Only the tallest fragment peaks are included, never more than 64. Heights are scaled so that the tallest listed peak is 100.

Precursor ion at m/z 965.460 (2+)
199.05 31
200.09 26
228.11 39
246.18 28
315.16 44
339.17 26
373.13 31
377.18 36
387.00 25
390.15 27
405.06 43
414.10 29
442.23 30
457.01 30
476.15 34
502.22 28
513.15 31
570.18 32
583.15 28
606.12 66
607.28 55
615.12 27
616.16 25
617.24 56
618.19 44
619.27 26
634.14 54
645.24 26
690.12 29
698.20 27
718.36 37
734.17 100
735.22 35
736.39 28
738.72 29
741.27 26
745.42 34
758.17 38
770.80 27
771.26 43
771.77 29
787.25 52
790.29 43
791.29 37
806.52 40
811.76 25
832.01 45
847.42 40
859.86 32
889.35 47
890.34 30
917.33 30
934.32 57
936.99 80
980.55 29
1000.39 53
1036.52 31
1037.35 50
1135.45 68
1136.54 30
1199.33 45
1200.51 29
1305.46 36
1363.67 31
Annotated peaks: 228.11 = y2-H2O; 246.18 = y2; 377.18 = y3; 387.00 = b4-H2O; 405.06 = b4; 476.15 = a5; 634.14 = y5; 790.29 = y7; 811.76 = y14-H2O++; 889.35 = y8; 890.34 = y8 isotope; 1036.52 = y9; 1199.33 = y10; 1200.51 = y10 isotope
Interpretation: MGTDVNIYM(+15.99)VGVQEMVK [99%]
Mods: oxidation on M9
Formula: C82H136N20O27S3
Intensity explained: 21%
Cleavages seen: 8 of 16
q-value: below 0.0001
Organism: Trichodesmium erythraeum
Neutral mass: 1928.905 Da

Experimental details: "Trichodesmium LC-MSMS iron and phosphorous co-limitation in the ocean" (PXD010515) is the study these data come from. Biological source: Trichodesmium erythraeum IMS101. The sample: strain: IMS101. The proteins were cleaved with trypsin. MS instrument: Orbitrap Fusion. Fragment tolerance: 0.5 m/z.